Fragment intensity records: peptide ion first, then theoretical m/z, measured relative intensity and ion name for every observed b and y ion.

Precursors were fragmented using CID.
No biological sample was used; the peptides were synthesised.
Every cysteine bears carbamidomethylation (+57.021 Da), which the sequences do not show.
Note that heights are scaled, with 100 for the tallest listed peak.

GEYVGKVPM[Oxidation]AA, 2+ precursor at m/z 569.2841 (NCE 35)
peak_mz 187.071, int 3, annotation b2
peak_mz 308.127, int 1, annotation y3
peak_mz 350.135, int 26, annotation b3
peak_mz 394.720, int 1, annotation y8(2+)
peak_mz 405.180, int 76, annotation y4
peak_mz 449.203, int 42, annotation b4
peak_mz 476.252, int 58, annotation y9(2+)
peak_mz 489.242, int 9, annotation b9(2+)
peak_mz 504.249, int 13, annotation y5
peak_mz 506.225, int 6, annotation b5
peak_mz 524.760, int 39, annotation b10(2+)
peak_mz 632.344, int 8, annotation y6
peak_mz 634.320, int 9, annotation b6
peak_mz 689.365, int 100, annotation y7
peak_mz 733.388, int 76, annotation b7
peak_mz 788.433, int 32, annotation y8
peak_mz 951.497, int 10, annotation y9
peak_mz 977.476, int 4, annotation b9

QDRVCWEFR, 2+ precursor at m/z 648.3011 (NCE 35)
peak_mz 244.093, int 2, annotation b2
peak_mz 322.187, int 46, annotation y2
peak_mz 330.150, int 2, annotation b5(2+)
peak_mz 399.174, int 2, annotation y5(2+)
peak_mz 400.194, int 6, annotation b3
peak_mz 423.190, int 2, annotation b6(2+)
peak_mz 451.230, int 6, annotation y3
peak_mz 487.711, int 4, annotation b7(2+)
peak_mz 499.262, int 2, annotation b4
peak_mz 526.758, int 100, annotation y7(2+)
peak_mz 561.245, int 6, annotation b8(2+)
peak_mz 584.272, int 16, annotation y8(2+)
peak_mz 637.309, int 16, annotation y4
peak_mz 659.293, int 4, annotation b5
peak_mz 797.340, int 18, annotation y5
peak_mz 845.372, int 6, annotation b6
peak_mz 896.408, int 12, annotation y6
peak_mz 974.415, int 48, annotation b7
peak_mz 1052.509, int 2, annotation y7
peak_mz 1121.483, int 14, annotation b8
peak_mz 1167.536, int 2, annotation y8

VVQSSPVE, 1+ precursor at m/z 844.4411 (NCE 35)
peak_mz 247.129, int 1, annotation y2
peak_mz 327.203, int 22, annotation b3
peak_mz 344.182, int 77, annotation y3
peak_mz 414.235, int 4, annotation b4
peak_mz 431.214, int 26, annotation y4
peak_mz 501.267, int 100, annotation b5
peak_mz 518.246, int 26, annotation y5
peak_mz 598.320, int 8, annotation b6
peak_mz 646.304, int 40, annotation y6
peak_mz 697.388, int 60, annotation b7
peak_mz 745.373, int 1, annotation y7

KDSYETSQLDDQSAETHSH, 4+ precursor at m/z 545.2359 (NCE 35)
peak_mz 156.077, int 2, annotation y1
peak_mz 312.137, int 3, annotation b5(2+)
peak_mz 362.661, int 6, annotation b6(2+)
peak_mz 384.667, int 3, annotation y7(2+)
peak_mz 406.177, int 8, annotation b7(2+)
peak_mz 413.846, int 24, annotation y11(3+)
peak_mz 448.696, int 3, annotation y8(2+)
peak_mz 456.532, int 27, annotation y12(3+)
peak_mz 470.206, int 24, annotation b8(2+)
peak_mz 481.215, int 5, annotation y4
peak_mz 485.543, int 35, annotation y13(3+)
peak_mz 494.225, int 8, annotation b4
peak_mz 506.210, int 17, annotation y9(2+)
peak_mz 519.225, int 21, annotation y14(3+)
peak_mz 526.748, int 29, annotation b9(2+)
peak_mz 563.723, int 94, annotation y10(2+)
peak_mz 584.262, int 6, annotation b10(2+)
peak_mz 610.258, int 3, annotation y5
peak_mz 616.594, int 2, annotation y16(3+)
peak_mz 620.265, int 100, annotation y11(2+)
peak_mz 623.267, int 20, annotation b5
peak_mz 641.775, int 3, annotation b11(2+)
peak_mz 681.295, int 3, annotation y6
peak_mz 683.947, int 3, annotation y18(3+)
peak_mz 684.295, int 85, annotation y12(2+)
peak_mz 705.805, int 8, annotation b12(2+)
peak_mz 724.315, int 18, annotation b6
peak_mz 727.811, int 29, annotation y13(2+)
peak_mz 768.327, int 2, annotation y7
peak_mz 778.335, int 8, annotation y14(2+)
peak_mz 811.347, int 9, annotation b7
peak_mz 924.388, int 3, annotation y16(2+)
peak_mz 939.405, int 9, annotation b8

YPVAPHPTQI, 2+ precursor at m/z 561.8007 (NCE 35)
peak_mz 260.160, int 12, annotation y2
peak_mz 261.123, int 22, annotation b2
peak_mz 346.690, int 2, annotation y6(2+)
peak_mz 360.192, int 17, annotation b3
peak_mz 361.208, int 6, annotation y3
peak_mz 431.229, int 34, annotation b4
peak_mz 432.224, int 9, annotation b8(2+)
peak_mz 458.261, int 42, annotation y4
peak_mz 480.269, int 80, annotation y9(2+)
peak_mz 496.253, int 100, annotation b9(2+)
peak_mz 528.282, int 5, annotation b5
peak_mz 595.320, int 6, annotation y5
peak_mz 665.341, int 42, annotation b6
peak_mz 692.373, int 31, annotation y6
peak_mz 762.393, int 3, annotation b7
peak_mz 763.410, int 38, annotation y7
peak_mz 862.478, int 37, annotation y8
peak_mz 863.441, int 33, annotation b8
peak_mz 959.531, int 4, annotation y9
peak_mz 991.500, int 5, annotation b9

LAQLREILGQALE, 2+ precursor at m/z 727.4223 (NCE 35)
peak_mz 261.145, int 6, annotation y2
peak_mz 313.187, int 2, annotation b3
peak_mz 332.182, int 11, annotation y3
peak_mz 460.240, int 3, annotation y4
peak_mz 469.295, int 2, annotation b8(2+)
peak_mz 497.806, int 2, annotation b9(2+)
peak_mz 517.262, int 27, annotation y5
peak_mz 561.835, int 13, annotation b10(2+)
peak_mz 582.372, int 8, annotation b5
peak_mz 597.354, int 74, annotation b11(2+)
peak_mz 630.346, int 26, annotation y6
peak_mz 635.362, int 6, annotation y11(2+)
peak_mz 653.896, int 94, annotation b12(2+)
peak_mz 670.880, int 2, annotation y12(2+)
peak_mz 711.415, int 4, annotation b6
peak_mz 743.430, int 2, annotation y7
peak_mz 824.499, int 41, annotation b7
peak_mz 872.472, int 6, annotation y8
peak_mz 937.583, int 100, annotation b8
peak_mz 994.604, int 11, annotation b9
peak_mz 1028.573, int 3, annotation y9
peak_mz 1122.663, int 44, annotation b10
peak_mz 1141.658, int 2, annotation y10
peak_mz 1193.700, int 25, annotation b11
peak_mz 1306.784, int 1, annotation b12

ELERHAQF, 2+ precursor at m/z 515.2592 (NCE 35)
peak_mz 166.086, int 1, annotation y1
peak_mz 264.642, int 2, annotation b4(2+)
peak_mz 294.145, int 7, annotation y2
peak_mz 329.675, int 6, annotation y5(2+)
peak_mz 365.182, int 4, annotation y3
peak_mz 368.690, int 9, annotation b6(2+)
peak_mz 372.177, int 2, annotation b3
peak_mz 394.196, int 6, annotation y6(2+)
peak_mz 432.720, int 100, annotation b7(2+)
peak_mz 450.738, int 10, annotation y7(2+)
peak_mz 502.241, int 3, annotation y4
peak_mz 528.278, int 4, annotation b4
peak_mz 658.342, int 7, annotation y5
peak_mz 665.337, int 9, annotation b5
peak_mz 736.374, int 17, annotation b6
peak_mz 787.385, int 6, annotation y6
peak_mz 864.432, int 5, annotation b7